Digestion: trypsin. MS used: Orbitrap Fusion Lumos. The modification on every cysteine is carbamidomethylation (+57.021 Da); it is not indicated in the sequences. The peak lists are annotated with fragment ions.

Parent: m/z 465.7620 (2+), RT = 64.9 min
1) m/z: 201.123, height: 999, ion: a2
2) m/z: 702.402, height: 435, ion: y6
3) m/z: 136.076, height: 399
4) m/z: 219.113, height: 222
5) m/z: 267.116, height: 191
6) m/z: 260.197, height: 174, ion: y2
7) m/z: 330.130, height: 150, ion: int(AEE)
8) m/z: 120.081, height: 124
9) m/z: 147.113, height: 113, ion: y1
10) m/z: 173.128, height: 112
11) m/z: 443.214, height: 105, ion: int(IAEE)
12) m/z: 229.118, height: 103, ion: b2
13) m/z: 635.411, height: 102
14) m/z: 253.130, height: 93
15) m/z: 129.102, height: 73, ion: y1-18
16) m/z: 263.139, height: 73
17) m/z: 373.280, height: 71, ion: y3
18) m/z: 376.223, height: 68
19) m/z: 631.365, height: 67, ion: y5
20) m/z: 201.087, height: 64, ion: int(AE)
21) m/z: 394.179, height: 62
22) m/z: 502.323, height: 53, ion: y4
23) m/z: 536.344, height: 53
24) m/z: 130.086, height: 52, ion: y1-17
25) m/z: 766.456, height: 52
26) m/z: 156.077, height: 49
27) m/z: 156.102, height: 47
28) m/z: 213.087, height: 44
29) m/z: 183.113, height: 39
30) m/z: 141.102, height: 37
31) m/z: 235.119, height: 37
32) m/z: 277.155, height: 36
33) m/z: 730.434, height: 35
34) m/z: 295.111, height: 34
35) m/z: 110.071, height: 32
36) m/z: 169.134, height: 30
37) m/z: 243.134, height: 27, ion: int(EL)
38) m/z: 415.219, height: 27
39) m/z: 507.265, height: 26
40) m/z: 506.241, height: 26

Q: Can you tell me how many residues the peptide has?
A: The peptide is 8 residues long.

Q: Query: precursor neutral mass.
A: Evaluating 2 × (m/z − 1.00728) gives 929.509 Da.

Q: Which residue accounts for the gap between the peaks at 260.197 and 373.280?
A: The observed gap, 113.083, agrees with the residue mass of leucine or isoleucine (L/I), 113.084.

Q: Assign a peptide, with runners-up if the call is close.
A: DIAEELLK, 99%

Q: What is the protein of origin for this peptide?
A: Nuclease domain containing protein (EHI_101240, C4M8B5), residues 266 to 273.